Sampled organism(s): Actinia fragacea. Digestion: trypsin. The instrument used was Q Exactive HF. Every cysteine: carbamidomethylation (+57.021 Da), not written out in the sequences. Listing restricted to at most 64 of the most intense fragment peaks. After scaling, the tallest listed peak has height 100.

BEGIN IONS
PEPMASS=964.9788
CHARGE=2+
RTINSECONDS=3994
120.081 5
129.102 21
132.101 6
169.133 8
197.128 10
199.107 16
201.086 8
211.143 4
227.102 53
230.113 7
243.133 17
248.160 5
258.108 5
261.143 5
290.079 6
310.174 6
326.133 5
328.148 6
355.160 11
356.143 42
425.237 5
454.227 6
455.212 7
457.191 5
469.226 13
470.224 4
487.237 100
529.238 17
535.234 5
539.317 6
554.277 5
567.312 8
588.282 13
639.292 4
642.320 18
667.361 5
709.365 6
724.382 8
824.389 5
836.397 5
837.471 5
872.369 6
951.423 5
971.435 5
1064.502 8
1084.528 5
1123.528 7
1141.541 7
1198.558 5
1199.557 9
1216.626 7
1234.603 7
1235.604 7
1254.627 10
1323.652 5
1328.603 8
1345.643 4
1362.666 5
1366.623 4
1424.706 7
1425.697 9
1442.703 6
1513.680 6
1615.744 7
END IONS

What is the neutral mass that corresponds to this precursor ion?
Evaluating 2 × (m/z − 1.00728) gives 1927.943 Da.

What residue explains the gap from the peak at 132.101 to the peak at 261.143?
It works out to 129.042, which fits glutamate (E) (residue mass 129.043).

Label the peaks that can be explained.
132.101 y1, 261.143 y2, 487.237 y4, 588.282 y5, 290.079 b2, 971.435 b8, 1084.528 b9, 1141.541 b10, 1254.627 b11, 1442.703 b13, 243.133 y2-H2O, 469.226 y4-H2O, 709.365 b6-H2O, 824.389 b7-H2O, 1123.528 b10-H2O, 1323.652 b12-H2O, 1424.706 b13-H2O, 1425.697 b13-NH3, 328.148 internal-TPE, 356.143 internal-PEE, 425.237 internal-PVID, 457.191 internal-TPEE, 554.277 internal-PVIDE, 667.361 internal-PVIDEL

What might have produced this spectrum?
1) ECKPVIDELGISTPEEL (99%)

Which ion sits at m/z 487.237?
m/z 487.237 represents y4, namely the last 4 residues (PEEL), charge 1+.

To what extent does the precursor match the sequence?
Computed m/z 964.9797, giving -0.9 ppm error.

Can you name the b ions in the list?
b2, b8, b9, b10, b11 and b13.

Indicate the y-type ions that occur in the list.
y1, y2, y4 and y5.